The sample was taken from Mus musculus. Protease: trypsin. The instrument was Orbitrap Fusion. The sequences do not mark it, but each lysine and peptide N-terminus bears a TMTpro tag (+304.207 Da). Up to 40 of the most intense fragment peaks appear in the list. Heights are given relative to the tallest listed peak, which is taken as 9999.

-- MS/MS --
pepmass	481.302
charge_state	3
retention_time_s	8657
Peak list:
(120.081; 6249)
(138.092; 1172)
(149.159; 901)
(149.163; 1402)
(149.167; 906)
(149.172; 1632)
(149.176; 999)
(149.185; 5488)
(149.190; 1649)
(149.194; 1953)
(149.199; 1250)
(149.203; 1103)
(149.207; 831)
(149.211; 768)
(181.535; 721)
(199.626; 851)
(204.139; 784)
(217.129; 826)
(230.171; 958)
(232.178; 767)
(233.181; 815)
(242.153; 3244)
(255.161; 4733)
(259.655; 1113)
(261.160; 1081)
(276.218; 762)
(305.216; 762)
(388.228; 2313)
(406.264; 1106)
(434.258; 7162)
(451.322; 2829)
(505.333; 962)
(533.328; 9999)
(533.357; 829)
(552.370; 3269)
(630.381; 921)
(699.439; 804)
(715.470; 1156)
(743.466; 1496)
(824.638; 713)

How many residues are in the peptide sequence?
Residues: 7.

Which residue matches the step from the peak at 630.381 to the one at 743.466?
The step is 113.085; leucine or isoleucine (L/I) has residue mass 113.084 and matches it.

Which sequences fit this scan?
#1 EVPIFTK | very strong

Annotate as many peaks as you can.
imm(F) = 120.081 | int IF = 261.160 | intact tag = 305.216 | a1 = 406.264 | b1 = 434.258 | y1 = 451.322 | a2 = 505.333 | b2 = 533.328 | y2 = 552.370 | b3 = 630.381 | y3 = 699.439 | a4 = 715.470 | b4 = 743.466

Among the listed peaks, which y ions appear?
y1, y2 and y3.